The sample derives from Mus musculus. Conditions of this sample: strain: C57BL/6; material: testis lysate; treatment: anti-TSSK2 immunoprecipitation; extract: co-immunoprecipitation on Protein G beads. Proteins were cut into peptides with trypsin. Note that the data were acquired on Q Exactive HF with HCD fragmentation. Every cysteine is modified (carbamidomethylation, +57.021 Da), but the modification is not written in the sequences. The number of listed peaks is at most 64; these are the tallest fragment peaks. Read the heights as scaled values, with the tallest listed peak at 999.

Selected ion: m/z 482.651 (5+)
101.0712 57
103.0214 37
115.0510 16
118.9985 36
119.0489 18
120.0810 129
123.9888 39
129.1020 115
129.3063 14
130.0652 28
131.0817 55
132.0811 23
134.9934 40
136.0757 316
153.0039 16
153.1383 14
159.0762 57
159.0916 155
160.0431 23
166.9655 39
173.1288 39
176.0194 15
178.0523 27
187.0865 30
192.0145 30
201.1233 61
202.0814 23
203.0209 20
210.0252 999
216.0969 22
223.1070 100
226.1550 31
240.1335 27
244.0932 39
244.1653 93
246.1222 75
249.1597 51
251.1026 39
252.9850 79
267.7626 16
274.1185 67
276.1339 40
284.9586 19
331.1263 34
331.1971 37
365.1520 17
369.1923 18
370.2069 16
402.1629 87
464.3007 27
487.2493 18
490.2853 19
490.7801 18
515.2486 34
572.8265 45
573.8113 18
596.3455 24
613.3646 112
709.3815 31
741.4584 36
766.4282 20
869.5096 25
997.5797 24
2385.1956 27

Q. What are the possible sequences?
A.
1) ASQDINSYLSWFQQKPGKSPK, confident

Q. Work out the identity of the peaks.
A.
* 101.0712 = Imm-Q
* 120.0810 = Imm-F
* 129.1020 = y1-H2O
* 131.0817 = a2
* 136.0757 = Imm-Y
* 159.0762 = b2
* 159.0916 = Imm-W
* 226.1550 = y2-H2O
* 244.1653 = y2
* 331.1263 = int. SQD
* 331.1971 = y3
* 370.2069 = int. PGKS
* 402.1629 = b4
* 487.2493 = a5
* 490.2853 = y9-H2O++
* 490.7801 = y9-NH3++
* 515.2486 = b5
* 572.8265 = y10++
* 596.3455 = y6-NH3
* 613.3646 = y6
* 709.3815 = y12++
* 741.4584 = y7
* 869.5096 = y8
* 997.5797 = y9

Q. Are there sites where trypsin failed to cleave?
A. 1, after K18.